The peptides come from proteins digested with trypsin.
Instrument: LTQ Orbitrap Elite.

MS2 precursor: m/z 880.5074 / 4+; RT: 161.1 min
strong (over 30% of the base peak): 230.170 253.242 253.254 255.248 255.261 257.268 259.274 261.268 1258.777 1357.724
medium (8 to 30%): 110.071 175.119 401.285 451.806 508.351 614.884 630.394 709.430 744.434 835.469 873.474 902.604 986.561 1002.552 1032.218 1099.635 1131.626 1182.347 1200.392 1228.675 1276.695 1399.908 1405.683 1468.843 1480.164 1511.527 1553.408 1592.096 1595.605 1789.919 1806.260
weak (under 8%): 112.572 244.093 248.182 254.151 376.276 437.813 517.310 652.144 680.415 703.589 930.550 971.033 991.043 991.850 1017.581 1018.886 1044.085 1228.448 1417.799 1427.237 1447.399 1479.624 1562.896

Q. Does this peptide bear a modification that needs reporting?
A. Yes; a TMT 6/10/11-plex tag on the N-terminus, a TMT 6/10/11-plex tag on K1 and a TMT 6/10/11-plex tag on K14.

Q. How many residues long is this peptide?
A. It has 26 residues.

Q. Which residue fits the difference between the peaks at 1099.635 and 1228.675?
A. Difference 129.040, in line with glutamate (E) (residue mass 129.043).

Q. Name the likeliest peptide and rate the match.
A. [+229.1629]-K[+229.1629]TLTIQDTGVGMTK[+229.1629]EEIIENLGTIAR (confidence 99%)

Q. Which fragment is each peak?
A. 175.119 = y(1), 230.170 = intact tag, 401.285 = b(3)++, 451.806 = b(4)++, 508.351 = b(5)++, 517.310 = y(5), 630.394 = y(6), 680.415 = b(8)++, 744.434 = y(7), 873.474 = y(8), 902.604 = b(4), 986.561 = y(9), 1002.552 = y(16)++, 1099.635 = y(10), 1228.675 = y(11), 1258.777 = b(7), 1357.724 = y(12)

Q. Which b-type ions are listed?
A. b3, b4, b5, b7 and b8.